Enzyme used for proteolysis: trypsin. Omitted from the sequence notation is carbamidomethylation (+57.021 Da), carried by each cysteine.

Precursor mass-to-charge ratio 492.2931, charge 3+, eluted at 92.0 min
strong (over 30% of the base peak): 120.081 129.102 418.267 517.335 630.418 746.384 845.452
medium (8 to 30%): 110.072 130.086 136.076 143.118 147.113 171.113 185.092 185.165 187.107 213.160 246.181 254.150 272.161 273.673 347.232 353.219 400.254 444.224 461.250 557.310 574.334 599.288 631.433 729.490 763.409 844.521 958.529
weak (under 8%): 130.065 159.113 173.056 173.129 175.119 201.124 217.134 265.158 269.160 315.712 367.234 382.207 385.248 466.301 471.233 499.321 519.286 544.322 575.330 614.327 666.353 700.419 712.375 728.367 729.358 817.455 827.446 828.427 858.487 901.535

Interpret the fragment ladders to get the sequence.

The precursor sits at m/z 492.2931 with charge 3+, so the neutral mass is 1473.857 Da.

y series read C-terminus first; origin at water plus a proton (19.018):
y1 147.113: +128.095 = K
y2 246.181: +99.068 = V
y3 347.232: +101.051 = T
y4 418.267: +71.035 = A
y5 517.335: +99.068 = V
y6 630.418: +113.083 = L/I
y7 729.490: +99.072 = V
y8 844.521: +115.031 = D
y9 901.535: +57.014 = G
Interval from the last y ion to the full peptide (MH+): 573.33 = residues not identified by this step

From a start of one proton (1.007), the b ions read from the N-terminal end:
b? 461.250: +460.243 = residues not identified by this step
b? 574.334: +113.084 = L/I
b? 746.384: +172.050 = a mass that would fit D + G
b? 845.452: +99.068 = V
b? 958.529: +113.077 = L/I

Together the steps give [460.243]LGDVLVATVK, with each open stretch written as its mass. Each L may be isoleucine.

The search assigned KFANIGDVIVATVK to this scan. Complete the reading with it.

KFAN weighs 460.243, for the gap of 460.243.
Peptide mass: 1473.856 Da (calculated).

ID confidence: very high
Fragment matches: 120.081 -> immonium F, 129.102 -> y(1)-18, 130.086 -> y(1)-17, 143.118 -> int IG-28, 147.113 -> y(1), 171.113 -> int IG, 173.056 -> int GD, 185.165 -> int VI-28, 201.124 -> y(4)-17^2, 213.160 -> int VI, 246.181 -> y(2), 254.150 -> int VAT-18, 272.161 -> int VAT, 315.712 -> y(6)^2, 347.232 -> y(3), 385.248 -> int IVAT, 400.254 -> y(4)-18, 418.267 -> y(4), 444.224 -> b(4)-17, 461.250 -> b(4), 499.321 -> y(5)-18, 517.335 -> y(5), 557.310 -> b(5)-17, 574.334 -> b(5), 614.327 -> b(6)-17, 630.418 -> y(6), 728.367 -> b(7)-18, 729.358 -> b(7)-17, 729.490 -> y(7), 746.384 -> b(7), 817.455 -> a(8), 827.446 -> b(8)-18, 828.427 -> b(8)-17, 844.521 -> y(8), 845.452 -> b(8), 901.535 -> y(9), 958.529 -> b(9)